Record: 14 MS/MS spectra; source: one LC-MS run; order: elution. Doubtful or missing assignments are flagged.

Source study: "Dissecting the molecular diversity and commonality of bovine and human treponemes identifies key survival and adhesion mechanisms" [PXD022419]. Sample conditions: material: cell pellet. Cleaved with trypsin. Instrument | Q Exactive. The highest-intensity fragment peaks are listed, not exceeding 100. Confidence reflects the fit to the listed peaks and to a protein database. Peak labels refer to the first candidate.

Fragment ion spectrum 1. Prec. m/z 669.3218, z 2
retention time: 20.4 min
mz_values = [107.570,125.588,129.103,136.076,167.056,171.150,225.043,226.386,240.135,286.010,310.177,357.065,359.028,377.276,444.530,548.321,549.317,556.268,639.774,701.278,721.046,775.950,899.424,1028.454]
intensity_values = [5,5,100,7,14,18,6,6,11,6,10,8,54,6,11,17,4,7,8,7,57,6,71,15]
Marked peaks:
* 310.177 = y_2 +KY
* 899.424 = b_8
* 1028.454 = b_9 +E
* 171.150 = a_2
* 136.076 = imm Y
Suggested sequence: VVGRENEDEKY (low, 55%)

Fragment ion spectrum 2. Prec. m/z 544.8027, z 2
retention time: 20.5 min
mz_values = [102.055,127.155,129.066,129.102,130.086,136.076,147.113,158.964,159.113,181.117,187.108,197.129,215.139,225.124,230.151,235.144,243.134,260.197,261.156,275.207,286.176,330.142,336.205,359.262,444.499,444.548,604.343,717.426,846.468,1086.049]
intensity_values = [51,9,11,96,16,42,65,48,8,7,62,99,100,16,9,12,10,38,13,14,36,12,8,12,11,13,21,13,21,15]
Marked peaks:
* 147.113 = y_1 +K
* 275.207 = y_2 +K
* 604.343 = y_5 +NNT
* 717.426 = y_6 +L
* 846.468 = y_7 +E
* 243.134 = b_2 +EL
* 129.102 = y_1-H2O
* 130.086 = y_1-NH3
* 225.124 = b_2-H2O
* 102.055 = a_1
* 215.139 = a_2
* 330.142 = int. NNT
Suggested sequence: ELELNNTKK (high, 95%)
Formula: C46H81N13O17
Mass error: +3.2 ppm
Matched intensity: 49%
Residues whose order the peaks leave open: E1-L2, N5-T7

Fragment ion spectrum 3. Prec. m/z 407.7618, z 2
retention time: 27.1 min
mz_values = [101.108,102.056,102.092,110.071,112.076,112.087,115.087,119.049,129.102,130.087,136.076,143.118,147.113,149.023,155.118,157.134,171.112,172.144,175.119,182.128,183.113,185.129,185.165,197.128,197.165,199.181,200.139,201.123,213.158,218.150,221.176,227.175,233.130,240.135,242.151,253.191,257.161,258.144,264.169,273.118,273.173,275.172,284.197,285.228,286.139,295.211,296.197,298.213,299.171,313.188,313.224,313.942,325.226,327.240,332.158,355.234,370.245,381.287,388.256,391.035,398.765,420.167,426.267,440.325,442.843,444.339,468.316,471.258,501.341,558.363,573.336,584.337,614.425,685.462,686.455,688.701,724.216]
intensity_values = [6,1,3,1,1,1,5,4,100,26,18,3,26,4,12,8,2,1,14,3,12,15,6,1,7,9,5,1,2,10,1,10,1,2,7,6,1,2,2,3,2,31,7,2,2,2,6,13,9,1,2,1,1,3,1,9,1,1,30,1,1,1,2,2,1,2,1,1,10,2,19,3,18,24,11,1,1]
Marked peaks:
* 147.113 = y_1 +K
* 275.172 = y_2 +Q
* 388.256 = y_3 +I
* 573.336 = y_5 +QG
* 370.245 = b_3 +KIQ
* 129.102 = y_1-H2O
* 130.087 = y_1-NH3
* 257.161 = y_2-H2O
* 258.144 = y_2-NH3
* 101.108 = a_1
* 299.171 = int. IQG
Suggested sequence: KIQGIQK (low, 40%); alternatively KQLGLQK (very low, 15%)
The fragments do not clearly separate these candidates.
Probably co-isolated: KALLLGAK, 2+, precursor 407.28. Ions: b_2 200.139, y_2 218.150, b_3 313.224, y_5 501.341, y_6 614.425, y_7 685.462

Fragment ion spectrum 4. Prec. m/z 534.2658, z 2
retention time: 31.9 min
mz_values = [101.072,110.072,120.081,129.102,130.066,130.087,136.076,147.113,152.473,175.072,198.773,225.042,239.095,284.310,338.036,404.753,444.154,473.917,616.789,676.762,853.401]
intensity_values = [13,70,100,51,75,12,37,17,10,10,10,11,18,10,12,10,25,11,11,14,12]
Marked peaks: none
Suggested sequence: not identified

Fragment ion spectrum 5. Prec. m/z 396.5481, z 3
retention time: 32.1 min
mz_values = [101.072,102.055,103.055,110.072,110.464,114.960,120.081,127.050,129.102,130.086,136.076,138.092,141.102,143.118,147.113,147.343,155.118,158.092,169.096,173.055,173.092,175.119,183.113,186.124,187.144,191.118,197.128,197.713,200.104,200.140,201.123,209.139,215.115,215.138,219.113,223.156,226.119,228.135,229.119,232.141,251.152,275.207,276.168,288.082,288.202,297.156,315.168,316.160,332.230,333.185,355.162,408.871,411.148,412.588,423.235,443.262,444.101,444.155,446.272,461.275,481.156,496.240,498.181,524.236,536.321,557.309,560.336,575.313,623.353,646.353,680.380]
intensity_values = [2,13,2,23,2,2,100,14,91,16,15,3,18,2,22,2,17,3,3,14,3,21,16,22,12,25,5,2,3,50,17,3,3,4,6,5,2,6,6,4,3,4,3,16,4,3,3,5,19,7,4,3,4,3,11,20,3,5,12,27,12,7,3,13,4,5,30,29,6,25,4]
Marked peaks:
* 147.113 = y_1 +K
* 275.207 = y_2 +K
* 332.230 = y_3 +G
* 461.275 = y_4 +E
* 560.336 = y_5 +V
* 228.135 = b_2 +NI
* 129.102 = y_1-H2O
* 130.086 = y_1-NH3
* 443.262 = y_4-H2O
* 498.181 = b_5-NH3
* 200.140 = a_2
* 288.082 = int. GDD
* 297.156 = int. EGK-H2O
* 315.168 = int. EGK
* 102.055 = imm E
Suggested sequence: NIGDDIVEGKK (high, 95%)
Formula: C50H86N14O19
Mass error: +2.6 ppm
Matched intensity: 37%
Residues whose order the peaks leave open: N1-I2, G3-I6
Probably co-isolated: FAELTGR, 2+, precursor 397.21. Ions: y_1 175.119, b_2 219.113, y_2 232.141, y_3 333.185, y_4 446.272, y_5 575.313, y_6 646.353

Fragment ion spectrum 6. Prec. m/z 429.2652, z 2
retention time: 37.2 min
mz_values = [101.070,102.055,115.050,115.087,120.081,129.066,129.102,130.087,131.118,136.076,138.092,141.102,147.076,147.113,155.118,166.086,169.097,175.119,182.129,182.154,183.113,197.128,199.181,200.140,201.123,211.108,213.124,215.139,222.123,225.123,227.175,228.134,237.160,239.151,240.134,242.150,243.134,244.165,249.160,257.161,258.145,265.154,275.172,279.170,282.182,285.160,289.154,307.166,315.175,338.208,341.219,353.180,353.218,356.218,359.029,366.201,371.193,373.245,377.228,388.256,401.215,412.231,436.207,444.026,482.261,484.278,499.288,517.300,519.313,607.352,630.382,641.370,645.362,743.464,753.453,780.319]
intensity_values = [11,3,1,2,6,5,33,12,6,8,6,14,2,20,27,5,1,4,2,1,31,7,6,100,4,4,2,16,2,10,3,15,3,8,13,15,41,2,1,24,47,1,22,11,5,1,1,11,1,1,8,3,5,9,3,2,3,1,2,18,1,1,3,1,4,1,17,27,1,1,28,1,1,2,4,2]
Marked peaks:
* 175.119 = y_1 +R
* 517.300 = y_4 +TQI
* 630.382 = y_5 +I
* 743.464 = y_6 +L
* 228.134 = b_2 +NL
* 341.219 = b_3 +I
* 499.288 = y_4-H2O
* 211.108 = b_2-NH3
* 200.140 = a_2
* 101.070 = imm Q
Suggested sequence: NLITQIR (very low, 25%)

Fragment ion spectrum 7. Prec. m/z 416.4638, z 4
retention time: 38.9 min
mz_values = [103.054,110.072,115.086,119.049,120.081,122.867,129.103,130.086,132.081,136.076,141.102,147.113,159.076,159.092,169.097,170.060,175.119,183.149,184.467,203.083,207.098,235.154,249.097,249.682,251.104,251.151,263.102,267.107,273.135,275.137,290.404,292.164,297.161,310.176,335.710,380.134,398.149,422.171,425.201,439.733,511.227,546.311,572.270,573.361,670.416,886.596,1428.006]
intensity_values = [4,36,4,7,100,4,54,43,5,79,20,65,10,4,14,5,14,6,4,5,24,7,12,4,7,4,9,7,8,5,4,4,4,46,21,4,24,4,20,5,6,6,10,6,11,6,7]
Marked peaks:
* 147.113 = y_1 +K
* 310.176 = y_2 +Y
* 425.201 = y_3 +D
* 572.270 = y_4 +F
* 398.149 = b_3 +MEH
* 511.227 = b_4 +I
* 129.103 = y_1-H2O
* 130.086 = y_1-NH3
* 292.164 = y_2-H2O
* 380.134 = b_3-H2O
* 141.102 = int. AP-CO
* 169.097 = int. AP
* 249.097 = int. EH-H2O
* 251.151 = int. HI
* 263.102 = int. FD
* 267.107 = int. EH
* 110.072 = imm H
* 120.081 = imm F
* 136.076 = imm Y
Suggested sequence: MEHINKAPAVFDYK (high, 90%)
Formula: C76H115N19O21S
Mass error: +1.5 ppm
Matched intensity: 73%
Residues whose order the peaks leave open: M1-H3, N5-V10

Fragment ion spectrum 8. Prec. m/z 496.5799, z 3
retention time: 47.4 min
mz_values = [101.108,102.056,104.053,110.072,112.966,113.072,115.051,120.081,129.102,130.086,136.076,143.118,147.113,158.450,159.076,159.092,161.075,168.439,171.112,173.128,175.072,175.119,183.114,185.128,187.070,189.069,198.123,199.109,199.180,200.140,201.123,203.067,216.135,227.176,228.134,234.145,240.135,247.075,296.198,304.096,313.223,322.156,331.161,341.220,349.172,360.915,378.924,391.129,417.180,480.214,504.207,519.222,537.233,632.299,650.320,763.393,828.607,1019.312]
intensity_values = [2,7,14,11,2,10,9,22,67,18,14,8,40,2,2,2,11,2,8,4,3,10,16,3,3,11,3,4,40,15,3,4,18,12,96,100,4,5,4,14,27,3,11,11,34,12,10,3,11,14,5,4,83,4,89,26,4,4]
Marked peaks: none
Suggested sequence: unidentified
Several fragments fit a peptide of similar m/z: GGLILGMDSK, 2+, precursor 495.77. Ions: b_2 115.051, y_1 147.113, b_3 228.134, y_2 234.145, b_4 341.220, y_3 349.172, y_4 480.214, y_5 537.233, y_6 650.320

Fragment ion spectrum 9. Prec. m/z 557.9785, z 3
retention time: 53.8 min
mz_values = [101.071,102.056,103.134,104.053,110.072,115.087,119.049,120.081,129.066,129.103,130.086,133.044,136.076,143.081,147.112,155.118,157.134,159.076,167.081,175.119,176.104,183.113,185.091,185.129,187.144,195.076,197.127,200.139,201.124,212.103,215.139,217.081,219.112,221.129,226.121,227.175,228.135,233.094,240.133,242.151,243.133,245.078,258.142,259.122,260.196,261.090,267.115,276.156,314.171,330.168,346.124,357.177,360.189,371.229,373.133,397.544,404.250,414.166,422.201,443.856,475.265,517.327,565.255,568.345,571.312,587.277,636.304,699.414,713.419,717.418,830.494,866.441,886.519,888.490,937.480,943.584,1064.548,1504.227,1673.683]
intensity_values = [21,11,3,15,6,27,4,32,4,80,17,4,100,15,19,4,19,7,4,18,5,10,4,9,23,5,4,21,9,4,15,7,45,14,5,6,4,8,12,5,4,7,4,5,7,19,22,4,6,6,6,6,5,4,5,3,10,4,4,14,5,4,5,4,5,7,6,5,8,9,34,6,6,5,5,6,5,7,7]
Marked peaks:
* 147.112 = y_1 +K
* 260.196 = y_2 +L
* 830.494 = y_8
* 943.584 = y_9 +L
* 258.142 = b_2 +KE
* 129.103 = y_1-H2O
* 130.086 = y_1-NH3
* 371.229 = y_7-H2O^2+
* 240.133 = b_2-H2O
* 102.056 = imm E
Suggested sequence: KEVEENLAGVIETLK (moderate, 70%)

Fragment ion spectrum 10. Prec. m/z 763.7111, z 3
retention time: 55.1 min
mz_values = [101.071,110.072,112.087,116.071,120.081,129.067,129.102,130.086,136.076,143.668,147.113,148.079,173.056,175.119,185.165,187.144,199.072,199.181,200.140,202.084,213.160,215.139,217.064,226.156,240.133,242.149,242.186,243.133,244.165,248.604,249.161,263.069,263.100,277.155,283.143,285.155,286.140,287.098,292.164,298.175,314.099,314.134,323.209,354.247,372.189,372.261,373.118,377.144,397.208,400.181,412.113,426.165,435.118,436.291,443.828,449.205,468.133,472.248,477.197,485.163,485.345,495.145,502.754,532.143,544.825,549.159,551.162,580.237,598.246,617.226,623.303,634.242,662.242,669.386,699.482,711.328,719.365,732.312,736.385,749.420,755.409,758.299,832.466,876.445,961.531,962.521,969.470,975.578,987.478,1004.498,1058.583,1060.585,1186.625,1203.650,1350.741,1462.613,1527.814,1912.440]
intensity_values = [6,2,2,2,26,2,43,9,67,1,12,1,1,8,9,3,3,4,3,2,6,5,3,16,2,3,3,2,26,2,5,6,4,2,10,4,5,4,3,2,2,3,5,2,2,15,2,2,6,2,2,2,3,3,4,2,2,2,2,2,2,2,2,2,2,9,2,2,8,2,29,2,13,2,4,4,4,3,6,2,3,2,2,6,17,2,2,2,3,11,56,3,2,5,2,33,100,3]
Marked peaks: none
Suggested sequence: not identified
Several fragments fit a peptide of similar m/z: GDIYKGELQLIPPKLPESYK, 3+, precursor 763.42. Ions: y_1 147.113, b_2 173.056, b_3 286.140, y_3 397.208, b_4 449.205, y_5 623.303, y_6 736.385, b_8 876.445, y_8 961.531, b_9 1004.498, y_9 1058.583

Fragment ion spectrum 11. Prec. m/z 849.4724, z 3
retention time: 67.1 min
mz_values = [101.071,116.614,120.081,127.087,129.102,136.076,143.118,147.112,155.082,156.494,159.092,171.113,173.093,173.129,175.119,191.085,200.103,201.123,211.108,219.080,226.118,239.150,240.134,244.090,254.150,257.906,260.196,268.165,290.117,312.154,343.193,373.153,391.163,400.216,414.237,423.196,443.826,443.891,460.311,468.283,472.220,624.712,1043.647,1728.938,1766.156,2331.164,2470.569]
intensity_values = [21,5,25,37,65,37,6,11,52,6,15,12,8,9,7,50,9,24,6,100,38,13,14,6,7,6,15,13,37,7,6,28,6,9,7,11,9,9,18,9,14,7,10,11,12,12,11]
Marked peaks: none
Suggested sequence: no peptide assigned

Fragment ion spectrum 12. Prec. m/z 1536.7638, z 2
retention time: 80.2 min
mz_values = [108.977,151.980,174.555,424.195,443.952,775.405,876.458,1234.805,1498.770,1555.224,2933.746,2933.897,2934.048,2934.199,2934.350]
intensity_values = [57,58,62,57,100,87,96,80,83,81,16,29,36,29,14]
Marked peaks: none
Suggested sequence: not identified

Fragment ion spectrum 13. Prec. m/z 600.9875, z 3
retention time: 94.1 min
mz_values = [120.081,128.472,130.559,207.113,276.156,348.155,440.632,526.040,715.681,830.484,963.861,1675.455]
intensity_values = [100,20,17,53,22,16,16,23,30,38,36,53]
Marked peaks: none
Suggested sequence: no peptide assigned

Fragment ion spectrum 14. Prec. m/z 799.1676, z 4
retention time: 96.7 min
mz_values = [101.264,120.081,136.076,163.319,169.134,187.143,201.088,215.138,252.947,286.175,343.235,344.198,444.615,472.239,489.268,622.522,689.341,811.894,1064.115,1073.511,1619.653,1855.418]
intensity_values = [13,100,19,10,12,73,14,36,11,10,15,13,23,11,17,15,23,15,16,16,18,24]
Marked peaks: none
Suggested sequence: no confident match